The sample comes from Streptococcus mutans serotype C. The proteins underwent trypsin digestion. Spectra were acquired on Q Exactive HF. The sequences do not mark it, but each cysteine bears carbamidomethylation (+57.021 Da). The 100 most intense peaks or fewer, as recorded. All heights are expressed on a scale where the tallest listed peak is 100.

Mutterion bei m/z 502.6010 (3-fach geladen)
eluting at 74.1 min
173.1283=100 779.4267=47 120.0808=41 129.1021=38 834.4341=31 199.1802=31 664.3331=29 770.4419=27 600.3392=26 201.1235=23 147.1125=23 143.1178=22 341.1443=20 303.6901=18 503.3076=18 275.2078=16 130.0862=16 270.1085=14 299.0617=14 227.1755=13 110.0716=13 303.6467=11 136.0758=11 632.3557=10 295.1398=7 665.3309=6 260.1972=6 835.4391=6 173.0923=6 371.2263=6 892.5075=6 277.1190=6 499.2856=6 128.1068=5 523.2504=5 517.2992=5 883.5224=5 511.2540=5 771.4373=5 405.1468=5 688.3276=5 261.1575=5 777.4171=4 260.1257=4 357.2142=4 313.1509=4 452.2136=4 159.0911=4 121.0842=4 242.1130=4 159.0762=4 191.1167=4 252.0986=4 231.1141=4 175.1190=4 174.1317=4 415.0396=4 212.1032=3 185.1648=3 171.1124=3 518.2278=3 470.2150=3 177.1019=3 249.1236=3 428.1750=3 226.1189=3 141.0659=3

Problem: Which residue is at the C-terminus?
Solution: Lysine, i.e. K.

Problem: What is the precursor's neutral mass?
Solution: 1504.781 Da. Working: subtract the proton mass 1.00728 from the m/z, then multiply by 3.

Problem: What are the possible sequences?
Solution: {"SIEGTALGIM[Oxidation]EQLK": "99%"}

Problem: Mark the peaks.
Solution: y1 147.1125, y2 260.1972, y4 517.2992, y5 664.3331, y6 777.4171, y7 834.4341, b2 201.1235, y1-H2O 129.1021, y1-NH3 130.0862, y3-NH3 371.2263, y4-H2O 499.2856, y5-CH4SO 600.3392, y7-CH4SO 770.4419, y8-CH4SO 883.5224, a2 173.1283, int(M[Oxidation]EQ) 405.1468, int(IM[Oxidation]EQ) 518.2278, a2 isotope 174.1317, y5 isotope 665.3309, y7 isotope 835.4391

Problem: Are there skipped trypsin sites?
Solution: No missed sites.

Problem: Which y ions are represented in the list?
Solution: y1, y2, y4, y5, y6 and y7.

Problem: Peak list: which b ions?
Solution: b2.